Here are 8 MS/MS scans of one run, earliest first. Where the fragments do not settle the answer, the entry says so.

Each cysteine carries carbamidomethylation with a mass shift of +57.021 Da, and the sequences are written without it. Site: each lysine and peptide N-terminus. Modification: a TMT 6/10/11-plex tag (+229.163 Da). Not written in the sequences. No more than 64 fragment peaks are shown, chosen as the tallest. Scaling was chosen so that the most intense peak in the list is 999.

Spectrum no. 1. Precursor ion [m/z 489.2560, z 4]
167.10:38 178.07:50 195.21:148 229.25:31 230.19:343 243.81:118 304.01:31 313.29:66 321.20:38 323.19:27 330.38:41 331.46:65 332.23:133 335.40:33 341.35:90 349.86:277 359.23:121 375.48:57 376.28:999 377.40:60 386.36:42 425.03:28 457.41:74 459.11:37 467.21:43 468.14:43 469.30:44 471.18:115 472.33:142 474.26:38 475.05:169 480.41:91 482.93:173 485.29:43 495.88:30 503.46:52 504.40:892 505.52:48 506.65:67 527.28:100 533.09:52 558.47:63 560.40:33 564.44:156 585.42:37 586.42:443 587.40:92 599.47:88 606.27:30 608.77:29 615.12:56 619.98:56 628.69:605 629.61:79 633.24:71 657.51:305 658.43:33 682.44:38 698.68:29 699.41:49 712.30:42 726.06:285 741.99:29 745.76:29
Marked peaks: y1 = 376.28 | y2 = 504.40 | y4++ = 349.86 | y6++ = 495.88 | y10++ = 741.99 | b1 = 359.23 | b2 = 472.33 | b3 = 586.42 | b4 = 699.41 | b6++ = 482.93 | b9++ = 657.51 | b10++ = 726.06 | b4-NH3 = 682.44 | y7++ or b7++ = 564.44 | b8++ or y8++ = 628.69 | y1 13C = 377.40 | y2 13C = 505.52 | b3 13C = 587.40
What it could be:
* EINLQDYEGHQK, carrying a sodium ion in place of a proton (+21.982 Da) at an undetermined site (90%)

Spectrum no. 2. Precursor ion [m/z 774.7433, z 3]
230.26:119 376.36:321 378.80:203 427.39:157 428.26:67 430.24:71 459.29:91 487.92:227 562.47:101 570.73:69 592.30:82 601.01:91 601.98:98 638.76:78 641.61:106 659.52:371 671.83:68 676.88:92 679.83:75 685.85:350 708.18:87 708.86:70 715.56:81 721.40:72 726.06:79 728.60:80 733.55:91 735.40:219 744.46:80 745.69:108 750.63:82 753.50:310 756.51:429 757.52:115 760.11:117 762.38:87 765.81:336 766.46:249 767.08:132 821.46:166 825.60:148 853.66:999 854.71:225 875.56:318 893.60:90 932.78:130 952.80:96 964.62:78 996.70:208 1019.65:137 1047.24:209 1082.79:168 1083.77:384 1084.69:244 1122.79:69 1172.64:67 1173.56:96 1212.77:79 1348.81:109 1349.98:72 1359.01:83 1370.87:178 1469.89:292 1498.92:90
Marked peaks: y1 = 376.36 | y2 = 562.47 | y3 = 659.52 | y4 = 756.51 | y4++ = 378.80 | y5 = 853.66 | y5++ = 427.39 | y6 = 952.80 | y8++ = 601.01 | y10++ = 679.83 | y11++ = 715.56 | y15++ = 932.78 | y16++ = 996.70 | b2 = 459.29 | b2++ = 230.26 | b5 = 762.38 | b6 = 893.60 | b7 = 964.62 | b9 = 1122.79 | b11 = 1370.87 | b11++ = 685.85 | b12 = 1469.89 | b12++ = 735.40 | y3-H2O = 641.61 | b5-H2O = 744.46 | b6-H2O = 875.56 | y4 13C = 757.52 | y5 13C = 854.71
What it could be:
* TQTTTMATGPEVPPPWK and a sodium ion in place of a proton (+21.982 Da), position not fixed by the fragments (90%)
Organism: Mus musculus

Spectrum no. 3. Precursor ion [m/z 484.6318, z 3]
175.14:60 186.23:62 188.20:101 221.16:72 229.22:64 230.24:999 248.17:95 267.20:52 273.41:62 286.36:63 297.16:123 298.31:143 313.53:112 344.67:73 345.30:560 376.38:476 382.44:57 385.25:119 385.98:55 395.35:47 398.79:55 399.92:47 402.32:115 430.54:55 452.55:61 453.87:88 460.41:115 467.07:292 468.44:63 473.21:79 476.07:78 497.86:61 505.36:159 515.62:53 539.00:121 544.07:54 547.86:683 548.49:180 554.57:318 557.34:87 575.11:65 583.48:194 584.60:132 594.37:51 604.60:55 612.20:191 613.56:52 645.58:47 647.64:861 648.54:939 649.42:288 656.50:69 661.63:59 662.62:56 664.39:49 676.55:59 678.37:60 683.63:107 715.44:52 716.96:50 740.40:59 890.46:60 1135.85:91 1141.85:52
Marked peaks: y1 = 376.38 | y4 = 683.63 | y5++ = 398.79 | y7++ = 497.86 | y8++ = 554.57 | b1 = 345.30 | b3 = 557.34 | b4 = 656.50 | b5++ = 385.25 | b8++ = 539.00
What it could be:
* DIVVLGVEK with a sodium ion in place of a proton (+21.982 Da); the site is not settled (90%)
Organism: Mus musculus

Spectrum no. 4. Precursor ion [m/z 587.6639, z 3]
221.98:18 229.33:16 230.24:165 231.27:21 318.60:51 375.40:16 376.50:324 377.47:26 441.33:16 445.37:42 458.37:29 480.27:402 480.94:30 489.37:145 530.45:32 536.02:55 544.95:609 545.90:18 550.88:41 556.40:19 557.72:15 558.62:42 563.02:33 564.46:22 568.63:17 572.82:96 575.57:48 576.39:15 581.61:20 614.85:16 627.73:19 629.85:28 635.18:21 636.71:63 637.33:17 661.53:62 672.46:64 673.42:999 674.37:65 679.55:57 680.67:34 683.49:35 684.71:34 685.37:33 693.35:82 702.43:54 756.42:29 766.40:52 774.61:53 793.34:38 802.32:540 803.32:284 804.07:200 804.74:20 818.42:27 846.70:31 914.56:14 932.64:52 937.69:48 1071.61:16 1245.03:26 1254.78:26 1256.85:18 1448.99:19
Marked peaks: no ion series assigned
What it could be: none found

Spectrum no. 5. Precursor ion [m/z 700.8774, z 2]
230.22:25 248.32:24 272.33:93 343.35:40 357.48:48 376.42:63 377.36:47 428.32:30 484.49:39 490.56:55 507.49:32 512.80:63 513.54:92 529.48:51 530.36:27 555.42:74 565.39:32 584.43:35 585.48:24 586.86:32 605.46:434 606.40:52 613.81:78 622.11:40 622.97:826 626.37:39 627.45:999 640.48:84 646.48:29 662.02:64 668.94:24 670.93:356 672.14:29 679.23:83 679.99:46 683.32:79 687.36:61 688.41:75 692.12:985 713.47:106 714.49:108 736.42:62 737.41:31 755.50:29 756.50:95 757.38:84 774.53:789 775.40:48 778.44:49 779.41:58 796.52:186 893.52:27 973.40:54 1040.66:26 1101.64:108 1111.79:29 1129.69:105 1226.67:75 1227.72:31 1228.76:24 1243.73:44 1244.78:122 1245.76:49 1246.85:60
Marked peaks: y2 = 272.33 | y4 = 428.32 | y6 = 646.48 | y7 = 774.53 | b1 = 343.35 | b3 = 627.45 | b4 = 755.50 | b8 = 1129.69 | b9 = 1226.67 | y7-H2O = 756.50 | y8-H2O = 893.52 | y9-H2O = 1040.66 | b8-H2O = 1111.79 | a8 = 1101.64 | prec-H2O++ = 692.12 | y7 13C = 775.40 | b9 13C = 1227.72
What it could be:
* LFDQAFGVPR with a sodium ion in place of a proton (+21.982 Da) (unlocalised) (90%)
Organism: Mus musculus

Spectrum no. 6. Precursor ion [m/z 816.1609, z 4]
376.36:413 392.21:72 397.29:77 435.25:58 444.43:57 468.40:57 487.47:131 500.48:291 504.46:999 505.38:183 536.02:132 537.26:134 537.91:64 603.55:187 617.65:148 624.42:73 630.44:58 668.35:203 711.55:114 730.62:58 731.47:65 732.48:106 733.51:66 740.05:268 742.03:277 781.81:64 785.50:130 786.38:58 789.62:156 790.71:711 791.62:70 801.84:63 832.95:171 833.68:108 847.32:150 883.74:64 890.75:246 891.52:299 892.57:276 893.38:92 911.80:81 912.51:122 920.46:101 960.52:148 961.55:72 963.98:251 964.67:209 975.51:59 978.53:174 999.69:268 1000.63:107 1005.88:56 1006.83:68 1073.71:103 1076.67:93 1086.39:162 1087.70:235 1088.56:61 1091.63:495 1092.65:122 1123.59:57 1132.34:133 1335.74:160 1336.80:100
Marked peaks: y1 = 376.36 | y2 = 504.46 | y3 = 603.55 | y4 = 732.48 | y5 = 789.62 | y7 = 999.69 | y7++ = 500.48 | y8++ = 536.02 | y9++ = 617.65 | y11++ = 711.55 | y12++ = 740.05 | y13++ = 790.71 | y14++ = 847.32 | y15++ = 890.75 | y18++ = 1086.39 | b4 = 630.44 | b5 = 731.47 | b6 = 891.52 | b7 = 978.53 | b8 = 1091.63 | b10 = 1335.74 | b19++ = 1132.34 | b7-H2O = 960.52 | b8-H2O = 1073.71 | b13-H2O++ = 832.95 | b14-H2O++ = 883.74 | b18-H2O++ = 1087.70 | a3 or y2-NH3 = 487.47 | y2 13C = 505.38 | y4 13C = 733.51 | b7-H2O 13C = 961.55 | y7 13C = 1000.63 | b8 13C = 1092.65 | b10 13C = 1336.80
What it could be:
* VEGDTCSLN(deam)EFSITGSTYAPIGEVQK (90%)
Formula: C136[13C]8H227N31[15N]2O50S | Intensity explained: 70% | Organism: Mus musculus | Residues whose order the peaks leave open: V1-D4, N9-E10, S16-T17, P20-I21

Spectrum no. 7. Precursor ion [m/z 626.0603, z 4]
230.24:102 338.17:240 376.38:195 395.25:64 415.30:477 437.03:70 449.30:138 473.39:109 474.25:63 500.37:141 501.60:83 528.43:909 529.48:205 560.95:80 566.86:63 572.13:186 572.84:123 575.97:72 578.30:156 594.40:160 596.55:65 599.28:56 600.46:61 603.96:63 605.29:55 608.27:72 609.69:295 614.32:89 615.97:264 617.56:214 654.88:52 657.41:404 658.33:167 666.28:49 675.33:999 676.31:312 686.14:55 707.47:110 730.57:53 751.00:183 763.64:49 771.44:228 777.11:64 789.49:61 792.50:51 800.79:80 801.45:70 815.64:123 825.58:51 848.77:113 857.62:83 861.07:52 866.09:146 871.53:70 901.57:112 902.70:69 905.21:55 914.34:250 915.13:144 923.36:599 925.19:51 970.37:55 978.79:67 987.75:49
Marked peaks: no ion series assigned
What it could be: unidentified

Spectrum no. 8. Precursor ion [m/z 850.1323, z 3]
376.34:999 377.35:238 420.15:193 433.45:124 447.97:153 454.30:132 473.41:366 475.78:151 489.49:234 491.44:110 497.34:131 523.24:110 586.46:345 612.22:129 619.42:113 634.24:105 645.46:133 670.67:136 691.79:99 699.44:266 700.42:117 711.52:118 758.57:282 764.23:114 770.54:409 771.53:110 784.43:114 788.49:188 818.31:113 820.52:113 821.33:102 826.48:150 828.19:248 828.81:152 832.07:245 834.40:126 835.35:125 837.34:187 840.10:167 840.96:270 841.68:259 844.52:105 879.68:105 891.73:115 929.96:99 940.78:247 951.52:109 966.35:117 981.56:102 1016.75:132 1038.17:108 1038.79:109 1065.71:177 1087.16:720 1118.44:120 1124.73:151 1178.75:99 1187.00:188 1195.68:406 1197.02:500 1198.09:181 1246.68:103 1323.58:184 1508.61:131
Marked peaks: y1 = 376.34 | y2 = 523.24 | y5++ = 447.97 | y6 = 981.56 | y6++ = 491.44 | y15++ = 940.78 | b3 = 473.41 | b12++ = 699.44 | y9-H2O = 1246.68 | y1 13C = 377.35
What it could be:
* VSGPPPNPPPIDPASLEEFK picked at isotope +2 (20%)
* VSGPPPN(deam)PPPIDPASLEEFK picked at isotope +1 (10%)
* AEAFM(ox)SPETLPSLGTARAPK (5%)

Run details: Sample origin: Mus musculus. Whole hearts lysed in SDS buffer, reduced/alkylated, methanol/chloroform precipitated, Lys-C/trypsin digested, TMT 10-plex labelled, basic reversed-phase fractionated into 24 fractions, LC-MS/MS on Orbitrap Fusion. The sample: strain: Diversity Outbred; material: heart; mixed in run: 10 mice of ages 6, 12 and 18 months, both sexes. Proteins were cut into peptides with trypsin. Fragment spectra were generated by CID and measured on Orbitrap Fusion. Low-resolution MS/MS; allow 0.5 m/z on fragment masses.